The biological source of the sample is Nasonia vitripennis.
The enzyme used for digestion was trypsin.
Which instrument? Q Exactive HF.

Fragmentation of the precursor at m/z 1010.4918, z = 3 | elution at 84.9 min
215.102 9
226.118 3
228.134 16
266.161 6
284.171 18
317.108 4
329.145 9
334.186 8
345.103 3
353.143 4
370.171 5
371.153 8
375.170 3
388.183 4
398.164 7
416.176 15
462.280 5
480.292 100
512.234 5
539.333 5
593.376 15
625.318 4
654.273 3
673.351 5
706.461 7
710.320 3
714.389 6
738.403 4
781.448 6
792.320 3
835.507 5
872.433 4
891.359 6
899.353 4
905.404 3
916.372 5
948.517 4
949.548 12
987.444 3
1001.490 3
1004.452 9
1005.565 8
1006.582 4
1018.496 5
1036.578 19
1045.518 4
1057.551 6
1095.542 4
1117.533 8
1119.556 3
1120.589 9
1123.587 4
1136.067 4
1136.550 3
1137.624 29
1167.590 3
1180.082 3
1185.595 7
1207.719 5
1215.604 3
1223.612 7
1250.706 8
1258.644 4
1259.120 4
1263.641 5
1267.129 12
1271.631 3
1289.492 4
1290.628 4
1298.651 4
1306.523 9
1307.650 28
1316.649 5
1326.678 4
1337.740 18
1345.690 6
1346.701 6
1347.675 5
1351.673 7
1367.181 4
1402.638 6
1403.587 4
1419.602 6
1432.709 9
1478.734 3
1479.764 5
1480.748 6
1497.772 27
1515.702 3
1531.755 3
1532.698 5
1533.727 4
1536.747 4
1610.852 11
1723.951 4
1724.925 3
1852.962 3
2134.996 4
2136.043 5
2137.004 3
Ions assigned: b(2) = 215.102 | y(2)-H2O = 266.161 | y(2) = 284.171 | internal DNS = 317.108 | b(3) = 329.145 | internal PVH = 334.186 | internal NSPA = 370.171 | a(4) = 388.183 | b(4)-H2O = 398.164 | b(4) = 416.176 | y(4)-H2O = 462.280 | y(4) = 480.292 | y(5) = 593.376 | b(7)-NH3 = 654.273 | y(6) = 706.461 | y(7) = 835.507 | b(9)-NH3 = 899.353 | b(9) = 916.372 | y(8) = 949.548 | y(9) = 1036.578 | y(19)(2+) = 1057.551 | y(10)-NH3 = 1120.589 | y(10) = 1137.624 | y(21)(2+) = 1180.082 | y(22)(2+) = 1223.612 | y(11) = 1250.706 | y(23)(2+) = 1259.120 | b(13)-NH3 = 1289.492 | y(24)-H2O(2+) = 1298.651 | b(13) = 1306.523 | y(24)(2+) = 1307.650 | y(12) = 1337.740 | b(14) = 1419.602 | y(13)-H2O = 1479.764 | y(13)-NH3 = 1480.748 | y(13) = 1497.772 | b(15) = 1532.698 | y(14) = 1610.852 | y(15) = 1723.951 | y(16) = 1852.962
Rank 1: VDNSPASNMGGFELIC(cam)SLTSNEIIPVHK
Conf.: 99%
Not ruled out: none close
Chemical formula: C130H209N35O44S2; Precursor mass error: -3.2 ppm; Share of listed intensity explained: 61%; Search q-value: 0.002; From protein: Presequence protease, mitochondrial (100120144, A0A7M7G4T9); Order not fixed by the main ion series: V1-D2, N8-M9, G10-F12, P25-V26, H27-K28